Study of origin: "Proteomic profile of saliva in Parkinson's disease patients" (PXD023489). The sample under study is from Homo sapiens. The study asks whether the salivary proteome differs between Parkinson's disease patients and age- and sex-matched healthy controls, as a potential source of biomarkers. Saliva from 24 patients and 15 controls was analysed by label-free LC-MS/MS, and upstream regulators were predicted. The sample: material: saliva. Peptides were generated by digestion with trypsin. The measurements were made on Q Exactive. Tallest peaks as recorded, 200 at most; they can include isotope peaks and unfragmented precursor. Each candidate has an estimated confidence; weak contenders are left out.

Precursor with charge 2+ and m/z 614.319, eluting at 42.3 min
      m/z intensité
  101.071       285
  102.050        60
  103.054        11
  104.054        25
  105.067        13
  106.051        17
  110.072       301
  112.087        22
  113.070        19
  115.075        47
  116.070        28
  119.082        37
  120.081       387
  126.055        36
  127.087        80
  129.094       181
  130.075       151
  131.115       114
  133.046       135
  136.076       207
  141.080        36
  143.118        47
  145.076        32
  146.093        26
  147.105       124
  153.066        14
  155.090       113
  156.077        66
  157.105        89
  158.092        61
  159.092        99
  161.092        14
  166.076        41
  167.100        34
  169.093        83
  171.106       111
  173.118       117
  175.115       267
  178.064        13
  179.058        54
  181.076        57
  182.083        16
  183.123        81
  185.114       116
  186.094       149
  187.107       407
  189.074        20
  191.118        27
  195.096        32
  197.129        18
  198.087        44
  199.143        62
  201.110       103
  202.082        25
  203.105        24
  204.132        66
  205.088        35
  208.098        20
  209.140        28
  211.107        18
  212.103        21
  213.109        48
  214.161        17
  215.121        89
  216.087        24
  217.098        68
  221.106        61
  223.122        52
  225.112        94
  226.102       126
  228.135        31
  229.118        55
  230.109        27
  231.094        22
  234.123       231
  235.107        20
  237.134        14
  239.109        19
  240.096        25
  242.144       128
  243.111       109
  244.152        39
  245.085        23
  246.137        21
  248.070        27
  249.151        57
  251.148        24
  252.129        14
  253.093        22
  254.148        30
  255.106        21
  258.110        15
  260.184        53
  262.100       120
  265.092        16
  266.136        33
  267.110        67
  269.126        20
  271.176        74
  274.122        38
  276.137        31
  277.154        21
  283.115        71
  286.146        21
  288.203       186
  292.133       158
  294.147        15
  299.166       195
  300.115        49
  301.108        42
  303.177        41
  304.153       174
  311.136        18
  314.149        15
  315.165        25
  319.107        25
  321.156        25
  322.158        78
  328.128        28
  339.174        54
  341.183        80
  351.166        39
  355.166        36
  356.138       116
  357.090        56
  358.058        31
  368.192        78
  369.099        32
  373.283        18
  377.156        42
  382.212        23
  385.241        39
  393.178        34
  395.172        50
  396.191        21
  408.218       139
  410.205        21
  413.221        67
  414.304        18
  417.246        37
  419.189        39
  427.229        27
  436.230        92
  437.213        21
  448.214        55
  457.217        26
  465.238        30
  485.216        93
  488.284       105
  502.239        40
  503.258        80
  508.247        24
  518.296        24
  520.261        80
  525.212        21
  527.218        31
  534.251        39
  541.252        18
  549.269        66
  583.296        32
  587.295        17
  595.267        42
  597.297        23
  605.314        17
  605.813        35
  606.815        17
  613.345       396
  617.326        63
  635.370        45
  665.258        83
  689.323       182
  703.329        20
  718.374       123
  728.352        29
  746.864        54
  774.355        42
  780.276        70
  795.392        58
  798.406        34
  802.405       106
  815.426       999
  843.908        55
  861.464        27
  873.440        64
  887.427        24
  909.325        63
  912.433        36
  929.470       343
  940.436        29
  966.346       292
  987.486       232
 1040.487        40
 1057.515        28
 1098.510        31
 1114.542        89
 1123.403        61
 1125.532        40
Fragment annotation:
815.43 y(7)
929.47 y(8)
101.07 imm(Q)
288.20 y(2)
408.22 y(7)^2
718.37 y(6)
488.28 y(4)
1114.54 y(10)
520.26 y(9)-H2O^2
271.18 a(3)
549.27 y(10)-NH3^2
617.33 y(5)
158.09 y(1)-NH3
143.12 a(2)
417.25 y(3)
605.81 parent-NH3^2
798.41 y(7)-NH3
465.24 y(8)^2
940.44 b(9)
112.09 imm(R-NH3)
396.19 b(4)-NH3
605.31 parent-H2O^2
ID: LGQNPTEAELR, very high
PTMs: none
Monoisotopic mass: 1226.6255 Da
Explained intensity: 21%
Bonds covered: 8 of 10
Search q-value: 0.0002
Organism: Homo sapiens
Neutral mass: 1226.623 Da
Cleavage: one end was not made by the enzyme